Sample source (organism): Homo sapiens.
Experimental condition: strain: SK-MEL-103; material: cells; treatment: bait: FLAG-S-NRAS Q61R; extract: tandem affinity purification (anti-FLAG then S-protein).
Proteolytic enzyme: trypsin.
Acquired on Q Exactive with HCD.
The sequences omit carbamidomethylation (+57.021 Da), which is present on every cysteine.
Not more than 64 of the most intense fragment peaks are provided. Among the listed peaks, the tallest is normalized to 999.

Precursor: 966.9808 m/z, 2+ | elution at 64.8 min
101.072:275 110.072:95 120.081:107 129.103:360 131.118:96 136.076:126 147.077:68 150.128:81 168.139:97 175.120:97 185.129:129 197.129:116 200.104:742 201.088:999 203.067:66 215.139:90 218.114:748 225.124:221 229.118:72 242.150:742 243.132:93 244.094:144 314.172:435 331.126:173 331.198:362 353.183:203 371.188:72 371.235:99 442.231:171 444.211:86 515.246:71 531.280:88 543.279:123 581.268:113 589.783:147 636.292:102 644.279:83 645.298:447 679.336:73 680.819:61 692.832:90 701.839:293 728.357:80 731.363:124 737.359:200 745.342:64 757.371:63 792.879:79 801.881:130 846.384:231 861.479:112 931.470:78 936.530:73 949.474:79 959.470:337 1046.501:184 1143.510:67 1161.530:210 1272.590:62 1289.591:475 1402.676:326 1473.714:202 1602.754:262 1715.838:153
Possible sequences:
* KLEGDSTDLSDQIAELQA 99%
Mods: none
Formula: C80H133N21O34
Calculated monoisotopic mass: 1931.9324 Da
Precursor error: +7.6 ppm
Source protein: Myosin-9 (MYH9, P35579)
Residues: 1052-1069
Species: Homo sapiens
Residues the ladder does not order: K1-D5, S6-T7, Q17-A18
Explained peaks: 101.072 Q immonium, 185.129 int(IA), 200.104 y2-H2O, 201.088 y2-NH3, 203.067 int(DS), 218.114 y2, 229.118 int(DL), 242.150 int(QI), 244.094 int(DQ), 314.172 y3-NH3, 331.126 int(SDQ), 331.198 y3, 442.231 y4-H2O, 444.211 int(LSDQ), 515.246 b10-NH3(2+), 531.280 y5, 543.279 b5, 581.268 b11(2+), 636.292 b12-H2O(2+), 645.298 b12(2+), 692.832 b13-H2O(2+), 701.839 b13(2+), 728.357 b14-H2O(2+), 731.363 b7, 737.359 b14(2+), 792.879 b15-H2O(2+), 801.881 b15(2+), 846.384 b8, 931.470 a9, 959.470 b9, 1046.501 b10, 1143.510 b11-H2O, 1161.530 b11, 1289.591 b12, 1402.676 b13, 1473.714 b14, 1602.754 b15, 1715.838 b16